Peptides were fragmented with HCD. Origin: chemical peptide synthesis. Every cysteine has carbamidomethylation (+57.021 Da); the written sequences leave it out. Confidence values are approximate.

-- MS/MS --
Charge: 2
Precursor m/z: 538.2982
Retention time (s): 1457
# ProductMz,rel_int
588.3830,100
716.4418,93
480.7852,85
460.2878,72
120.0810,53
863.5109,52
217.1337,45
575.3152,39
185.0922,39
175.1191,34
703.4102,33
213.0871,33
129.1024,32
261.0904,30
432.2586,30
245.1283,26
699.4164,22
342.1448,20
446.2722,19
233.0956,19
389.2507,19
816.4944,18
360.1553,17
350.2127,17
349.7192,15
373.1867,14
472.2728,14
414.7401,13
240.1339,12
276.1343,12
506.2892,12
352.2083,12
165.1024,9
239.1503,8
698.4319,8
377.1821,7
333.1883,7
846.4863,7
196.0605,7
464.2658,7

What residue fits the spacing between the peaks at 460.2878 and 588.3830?
The difference is 128.0952, which corresponds to lysine (K), residue mass 128.0950.

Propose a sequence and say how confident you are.
DPFQKATLR
Posterior probability: 99%
Runners-up: none

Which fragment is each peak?
y1 175.1191
y3 389.2507
y4 460.2878
y5 588.3830
y6 716.4418
y7 863.5109
y7++ 432.2586
y8++ 480.7852
b2 213.0871
b3 360.1553
y6-H2O 698.4319
y6-NH3 699.4164
y6-H2O++ 349.7192
y6-NH3++ 350.2127
y7-NH3 846.4863
y8-NH3++ 472.2728
b3-H2O 342.1448
a2 185.0922
internal PF-CO 217.1337
internal PF 245.1283
internal FQ 276.1343
internal PFQ 373.1867
Imm-F 120.0810

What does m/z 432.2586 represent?
It is y7++ at m/z 432.2586: the last 7 residues (FQKATLR), charge 2+.